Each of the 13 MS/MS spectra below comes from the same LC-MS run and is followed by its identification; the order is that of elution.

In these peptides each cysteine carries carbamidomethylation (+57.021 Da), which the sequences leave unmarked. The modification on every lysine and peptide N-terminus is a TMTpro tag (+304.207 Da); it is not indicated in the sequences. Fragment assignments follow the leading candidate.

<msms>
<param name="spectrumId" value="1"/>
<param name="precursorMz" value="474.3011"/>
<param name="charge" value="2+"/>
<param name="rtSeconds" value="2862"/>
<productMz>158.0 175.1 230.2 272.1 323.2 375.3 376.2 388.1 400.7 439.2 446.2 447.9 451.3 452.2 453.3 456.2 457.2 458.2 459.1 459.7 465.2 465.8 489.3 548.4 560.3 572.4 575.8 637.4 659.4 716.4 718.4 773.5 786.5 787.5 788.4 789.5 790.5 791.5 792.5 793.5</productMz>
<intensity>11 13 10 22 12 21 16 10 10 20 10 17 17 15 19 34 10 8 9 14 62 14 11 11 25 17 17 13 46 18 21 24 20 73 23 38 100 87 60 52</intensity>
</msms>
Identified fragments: 175.1 = y1, 388.1 = y4, 230.2 = y5^2, 572.4 = y6, 376.2 = b1, 489.3 = b2, 560.3 = b3, 659.4 = b4, 716.4 = b5, 773.5 = b6, 158.0 = y1-17, 272.1 = y3-17, 465.2 = parent-18^2
Rank 1: ALAVGGR (99%)
PTMs: only the fixed ones; Protein: Ribosomal RNA small subunit methyltransferase H (rsmH, A0ABY3WPK8); Organism: Streptomyces formicae

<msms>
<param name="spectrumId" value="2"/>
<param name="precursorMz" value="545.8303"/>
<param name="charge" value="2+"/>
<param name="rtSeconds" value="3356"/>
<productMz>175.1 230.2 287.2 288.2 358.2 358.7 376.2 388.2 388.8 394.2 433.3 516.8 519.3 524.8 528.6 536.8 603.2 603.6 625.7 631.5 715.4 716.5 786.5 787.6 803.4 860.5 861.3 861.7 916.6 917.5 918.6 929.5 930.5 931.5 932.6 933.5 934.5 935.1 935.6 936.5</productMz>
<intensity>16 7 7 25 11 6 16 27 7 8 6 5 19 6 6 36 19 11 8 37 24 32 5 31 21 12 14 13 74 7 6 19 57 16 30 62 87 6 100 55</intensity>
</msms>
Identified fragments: 175.1 = y1, 715.4 = y7, 376.2 = b1, 433.3 = b2, 716.5 = b5, 787.6 = b6, 916.6 = b7, 287.2 = y2-17, 358.2 = y3-17 or y7^2, 536.8 = parent-18^2, 917.5 = b7 isotope
Rank 1: AGGILAER (99%)
PTMs: only the fixed ones; Protein: biotin--[biotin carboxyl-carrier protein] ligase (KY5_5063, A0A291QEE3); Organism: Streptomyces formicae

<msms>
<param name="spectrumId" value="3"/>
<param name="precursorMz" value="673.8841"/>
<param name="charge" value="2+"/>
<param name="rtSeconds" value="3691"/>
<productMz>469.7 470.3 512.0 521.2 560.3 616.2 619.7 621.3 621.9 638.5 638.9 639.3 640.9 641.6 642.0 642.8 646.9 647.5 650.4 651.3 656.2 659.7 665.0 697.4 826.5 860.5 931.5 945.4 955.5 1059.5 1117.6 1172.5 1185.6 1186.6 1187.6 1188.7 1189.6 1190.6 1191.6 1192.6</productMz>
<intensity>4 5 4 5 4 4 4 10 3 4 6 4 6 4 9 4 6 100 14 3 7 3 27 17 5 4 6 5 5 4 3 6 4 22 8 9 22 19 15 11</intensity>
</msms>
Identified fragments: 697.4 = y7, 826.5 = y8, 955.5 = y9, 521.2 = b2, 650.4 = b3, 860.5 = b5, 931.5 = b6, 1059.5 = b8, 1172.5 = b9, 470.3 = y5-17, 665.0 = parent-18^2, 651.3 = b3 isotope
Rank 1: SEEPLAGALR (99%)
PTMs: only the fixed ones; Protein: MutT1 (KY5_3808, A0A291QBE3); Organism: Streptomyces formicae

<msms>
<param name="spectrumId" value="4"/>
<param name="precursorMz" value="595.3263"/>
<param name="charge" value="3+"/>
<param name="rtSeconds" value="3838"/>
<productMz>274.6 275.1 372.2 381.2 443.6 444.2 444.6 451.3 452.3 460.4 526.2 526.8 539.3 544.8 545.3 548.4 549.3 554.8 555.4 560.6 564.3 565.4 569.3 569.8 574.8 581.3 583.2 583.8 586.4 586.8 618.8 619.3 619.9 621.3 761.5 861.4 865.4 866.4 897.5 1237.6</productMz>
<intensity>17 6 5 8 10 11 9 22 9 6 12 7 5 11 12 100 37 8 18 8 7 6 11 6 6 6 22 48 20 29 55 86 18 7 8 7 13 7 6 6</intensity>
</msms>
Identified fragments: 451.3 = y1, 548.4 = y2, 274.6 = y2^2, 619.3 = y3, 460.4 = y6^2, 865.4 = b5, 526.2 = b6^2, 554.8 = b7^2, 583.2 = b8^2, 618.8 = b9^2, 569.3 = b3-18, 549.3 = y2 isotope, 866.4 = b5 isotope
Rank 1: ANPDYWGGAPK (90%)
PTMs: only the fixed ones; Protein: Nickel ABC transporter, periplasmic nickel-binding protein nikA2 (KY5_0784c, A0A291Q2H3); Organism: Streptomyces formicae

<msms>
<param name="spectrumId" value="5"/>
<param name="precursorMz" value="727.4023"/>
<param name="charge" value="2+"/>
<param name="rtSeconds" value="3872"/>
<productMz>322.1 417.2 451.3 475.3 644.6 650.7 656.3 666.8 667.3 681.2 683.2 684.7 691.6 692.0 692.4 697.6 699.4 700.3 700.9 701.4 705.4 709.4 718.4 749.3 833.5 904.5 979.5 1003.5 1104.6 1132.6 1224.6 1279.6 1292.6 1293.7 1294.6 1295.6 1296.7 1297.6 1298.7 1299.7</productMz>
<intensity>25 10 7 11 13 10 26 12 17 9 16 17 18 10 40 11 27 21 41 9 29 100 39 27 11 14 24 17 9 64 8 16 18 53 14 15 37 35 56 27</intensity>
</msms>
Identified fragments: 322.1 = y2, 451.3 = y3, 692.4 = y6, 749.3 = y7, 979.5 = y9, 475.3 = b2, 705.4 = b4, 833.5 = b6, 904.5 = b7, 1003.5 = b8, 1132.6 = b9, 1279.6 = b10, 1104.6 = a9, 718.4 = parent-18^2
Rank 1: GITEGAAVEFR (99%)
PTMs: only the fixed ones; Protein: Putative ECF-sigma factor (KY5_0417c, A0A291Q1R2); Organism: Streptomyces formicae

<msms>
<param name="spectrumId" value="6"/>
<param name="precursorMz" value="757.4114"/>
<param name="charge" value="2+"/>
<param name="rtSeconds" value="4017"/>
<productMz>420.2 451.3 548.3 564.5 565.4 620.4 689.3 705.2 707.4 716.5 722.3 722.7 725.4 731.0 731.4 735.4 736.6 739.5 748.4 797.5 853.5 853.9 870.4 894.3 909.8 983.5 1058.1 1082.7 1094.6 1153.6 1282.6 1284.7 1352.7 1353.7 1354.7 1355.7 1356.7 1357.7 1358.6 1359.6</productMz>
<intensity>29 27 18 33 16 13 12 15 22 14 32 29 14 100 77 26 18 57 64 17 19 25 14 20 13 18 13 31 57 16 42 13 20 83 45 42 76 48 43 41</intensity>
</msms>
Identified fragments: 894.3 = y8, 1094.6 = y10, 420.2 = b1, 620.4 = b3, 707.4 = b4, 870.4 = b5, 983.5 = b6, 1082.7 = b7, 1153.6 = b8, 1282.6 = b9, 689.3 = b4-18, 748.4 = parent-18^2
Rank 1: DTVSYLVAEGR (99%)
PTMs: only the fixed ones; Protein: Citramalate synthase (KY5_5702, A0A291QG03); Organism: Streptomyces formicae

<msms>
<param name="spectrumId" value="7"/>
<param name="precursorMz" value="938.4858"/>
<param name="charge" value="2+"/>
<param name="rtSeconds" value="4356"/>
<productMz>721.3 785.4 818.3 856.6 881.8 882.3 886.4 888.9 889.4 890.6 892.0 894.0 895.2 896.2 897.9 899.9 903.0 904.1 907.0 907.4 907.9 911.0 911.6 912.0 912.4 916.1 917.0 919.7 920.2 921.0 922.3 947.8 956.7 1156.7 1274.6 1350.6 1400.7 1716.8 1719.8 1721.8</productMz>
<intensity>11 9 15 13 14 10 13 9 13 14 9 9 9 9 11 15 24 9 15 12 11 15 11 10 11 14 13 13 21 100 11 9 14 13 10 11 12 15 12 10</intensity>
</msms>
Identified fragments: 785.4 = y7, 856.6 = y8, 721.3 = b4, 921.0 = b6
Rank 1: GDEDEAVASLPAELR (90%)
PTMs: only the fixed ones; Protein: Phosphatidylinositol alpha-mannosyltransferase (KY5_1309c, A0A291Q497); Organism: Streptomyces formicae

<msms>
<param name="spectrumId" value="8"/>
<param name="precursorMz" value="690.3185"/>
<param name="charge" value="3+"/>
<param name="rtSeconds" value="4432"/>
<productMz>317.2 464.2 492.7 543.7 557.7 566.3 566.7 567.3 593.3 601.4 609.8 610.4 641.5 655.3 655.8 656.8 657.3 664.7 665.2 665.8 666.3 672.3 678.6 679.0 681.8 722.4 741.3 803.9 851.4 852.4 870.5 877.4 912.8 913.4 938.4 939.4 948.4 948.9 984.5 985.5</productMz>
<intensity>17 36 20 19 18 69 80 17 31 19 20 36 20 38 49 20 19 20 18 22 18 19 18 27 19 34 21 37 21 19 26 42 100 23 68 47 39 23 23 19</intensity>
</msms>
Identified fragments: 317.2 = y3, 464.2 = y4, 593.3 = y5, 722.4 = y6, 851.4 = y7, 938.4 = y8, 543.7 = y9^2, 664.7 = y11^2, 741.3 = b4, 870.5 = b5, 984.5 = b6, 566.7 = b7^2, 609.8 = b8^2, 877.4 = b12^2, 912.8 = b13^2, 939.4 = y8 isotope, 985.5 = b6 isotope
Rank 1: SSDFENFSEEEFAAR (99%)
PTMs: only the fixed ones; Protein: Octaprenyl-diphosphate synthase, Dimethylallyltransferase, Geranyltranstransferase (Farnesyldiphosphate synthase), Geranylgeranyl pyrophosphate synthetase (KY5_7136, A0A291QL05); Organism: Streptomyces formicae

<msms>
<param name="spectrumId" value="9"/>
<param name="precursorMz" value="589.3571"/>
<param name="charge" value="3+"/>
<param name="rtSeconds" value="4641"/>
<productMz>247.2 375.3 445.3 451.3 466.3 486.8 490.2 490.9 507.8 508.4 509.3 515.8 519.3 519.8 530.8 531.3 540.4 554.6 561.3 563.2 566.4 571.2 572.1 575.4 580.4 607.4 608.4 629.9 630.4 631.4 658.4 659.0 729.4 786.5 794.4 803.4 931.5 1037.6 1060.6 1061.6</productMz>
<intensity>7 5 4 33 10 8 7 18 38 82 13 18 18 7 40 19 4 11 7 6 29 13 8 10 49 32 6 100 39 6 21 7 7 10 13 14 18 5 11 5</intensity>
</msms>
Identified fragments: 451.3 = y1, 508.4 = y2, 607.4 = y3, 561.3 = y8^2, 931.5 = b6, 466.3 = b6^2, 1060.6 = b7, 530.8 = b7^2, 580.4 = b8^2, 629.9 = b9^2, 658.4 = b10^2, 490.2 = y2-18, 571.2 = b8-18^2, 509.3 = y2 isotope, 608.4 = y3 isotope, 1061.6 = b7 isotope
Rank 1: IVEIDGEVVGK (99%)
PTMs: only the fixed ones; Protein: Uncharacterized protein (KY5_7802, A0A291QLV5); Organism: Streptomyces formicae

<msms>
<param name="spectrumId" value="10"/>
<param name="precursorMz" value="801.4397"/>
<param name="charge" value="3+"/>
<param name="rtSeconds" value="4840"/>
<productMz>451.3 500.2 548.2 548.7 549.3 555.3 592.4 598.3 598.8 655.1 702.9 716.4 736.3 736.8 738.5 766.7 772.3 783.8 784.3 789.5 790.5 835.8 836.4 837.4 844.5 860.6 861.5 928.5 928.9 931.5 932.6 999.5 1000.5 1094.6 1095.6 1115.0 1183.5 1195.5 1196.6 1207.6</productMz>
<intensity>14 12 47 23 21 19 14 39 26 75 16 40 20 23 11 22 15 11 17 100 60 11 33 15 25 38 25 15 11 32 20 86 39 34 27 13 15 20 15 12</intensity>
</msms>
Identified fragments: 555.3 = y5, 789.5 = y7, 860.6 = y8, 931.5 = y9, 1094.6 = y10, 548.2 = y10^2, 1207.6 = y11, 784.3 = y14^2, 836.4 = b5, 999.5 = b6, 1195.5 = b8, 655.1 = b9^2, 736.8 = b10^2, 1115.0 = b18^2, 451.3 = a2, 790.5 = y7 isotope, 837.4 = b5 isotope, 861.5 = y8 isotope, 932.6 = y9 isotope, 1000.5 = b6 isotope, 1095.6 = y10 isotope, 1196.6 = b8 isotope
Rank 1: SSELDYPVLYAAPHPAVLR (99%)
PTMs: only the fixed ones; Protein: Transglutaminase-like enzyme, putative cysteine protease (KY5_0902c, A0A291Q2D4); Organism: Streptomyces formicae

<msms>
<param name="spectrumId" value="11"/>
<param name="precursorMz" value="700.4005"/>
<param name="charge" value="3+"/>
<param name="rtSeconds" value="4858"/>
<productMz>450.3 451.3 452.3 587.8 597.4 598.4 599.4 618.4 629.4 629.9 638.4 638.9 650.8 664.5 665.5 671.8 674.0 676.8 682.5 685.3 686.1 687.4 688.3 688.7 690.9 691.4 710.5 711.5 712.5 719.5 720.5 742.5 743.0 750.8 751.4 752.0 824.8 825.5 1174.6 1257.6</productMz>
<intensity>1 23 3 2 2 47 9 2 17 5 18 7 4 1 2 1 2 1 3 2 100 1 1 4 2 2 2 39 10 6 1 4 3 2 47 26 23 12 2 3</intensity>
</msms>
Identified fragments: 451.3 = y1, 598.4 = y2, 711.5 = y3, 618.4 = b3, 719.5 = b4, 1174.6 = b8, 587.8 = b8^2, 638.4 = b9^2, 751.4 = b11^2, 824.8 = b12^2, 1257.6 = b9-18, 629.4 = b9-18^2, 686.1 = b10-18^2, 742.5 = b11-18^2, 452.3 = y1 isotope, 599.4 = y2 isotope, 712.5 = y3 isotope, 720.5 = b4 isotope
Rank 1: AIETPDDQTIIFK (99%)
PTMs: only the fixed ones; Protein: Oligopeptide ABC transporter, periplasmic oligopeptide-binding protein OppA (KY5_5630, A0A291QGG7); Organism: Streptomyces formicae

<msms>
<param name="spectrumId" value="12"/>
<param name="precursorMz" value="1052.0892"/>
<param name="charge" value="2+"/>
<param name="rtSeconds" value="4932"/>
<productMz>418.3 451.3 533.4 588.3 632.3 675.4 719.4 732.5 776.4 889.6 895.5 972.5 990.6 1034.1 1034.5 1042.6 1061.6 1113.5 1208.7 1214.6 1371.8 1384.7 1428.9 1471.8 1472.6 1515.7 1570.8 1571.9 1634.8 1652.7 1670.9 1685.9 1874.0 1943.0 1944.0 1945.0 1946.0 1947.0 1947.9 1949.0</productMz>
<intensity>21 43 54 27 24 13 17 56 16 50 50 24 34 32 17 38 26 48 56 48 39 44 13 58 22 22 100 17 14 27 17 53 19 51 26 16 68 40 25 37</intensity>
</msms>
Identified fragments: 451.3 = y1, 588.3 = y2, 675.4 = y3, 732.5 = y4, 895.5 = y5, 1042.6 = y6, 1113.5 = y7, 1214.6 = y8, 1384.7 = y10, 1471.8 = y11, 1570.8 = y12, 1685.9 = y13, 418.3 = b1, 533.4 = b2, 632.3 = b3, 719.4 = b4, 776.4 = b5, 889.6 = b6, 990.6 = b7, 1061.6 = b8, 1208.7 = b9, 1371.8 = b10, 1428.9 = b11, 1515.7 = b12, 1652.7 = b13, 972.5 = b7-18, 1634.8 = b13-18, 1472.6 = y11 isotope, 1571.9 = y12 isotope
Rank 1: IDVSGLTAFYGSHK (99%)
PTMs: only the fixed ones; Protein: Phosphate transport ATP-binding protein PstB (KY5_3812, A0A291QAK4); Organism: Streptomyces formicae

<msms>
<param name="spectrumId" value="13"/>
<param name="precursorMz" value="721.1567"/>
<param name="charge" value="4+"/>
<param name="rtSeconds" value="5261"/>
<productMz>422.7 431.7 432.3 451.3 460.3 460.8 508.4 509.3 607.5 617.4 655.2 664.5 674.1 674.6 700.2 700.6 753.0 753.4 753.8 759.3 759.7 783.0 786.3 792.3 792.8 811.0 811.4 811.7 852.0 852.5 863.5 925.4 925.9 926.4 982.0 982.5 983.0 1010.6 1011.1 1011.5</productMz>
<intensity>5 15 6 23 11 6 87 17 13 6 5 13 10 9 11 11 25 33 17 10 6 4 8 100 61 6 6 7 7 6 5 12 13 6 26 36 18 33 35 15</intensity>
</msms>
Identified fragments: 451.3 = y1, 508.4 = y2, 607.5 = y3, 664.5 = y4, 460.3 = y7^2, 792.3 = y13^2, 617.4 = b4, 852.0 = b14^2, 925.9 = b15^2, 982.5 = b16^2, 1010.6 = b17^2, 509.3 = y2 isotope
Rank 1: AGIADPDRPTGSFLFLGPTGVGK (90%)
PTMs: only the fixed ones; Protein: Chaperone protein ClpB (clpB, A0A291QCB4); Organism: Streptomyces formicae

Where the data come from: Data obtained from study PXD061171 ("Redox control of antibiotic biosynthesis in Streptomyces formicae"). Species of origin: Streptomyces formicae. Recorded for this sample: material: whole-cell biomass; medium: SFM agar; time: 5 days growth. Enzymatic digestion was performed using trypsin. MS instrument: Orbitrap Eclipse | fragmentation: CID. Fragments were measured at unit resolution, so match them within 0.5 m/z.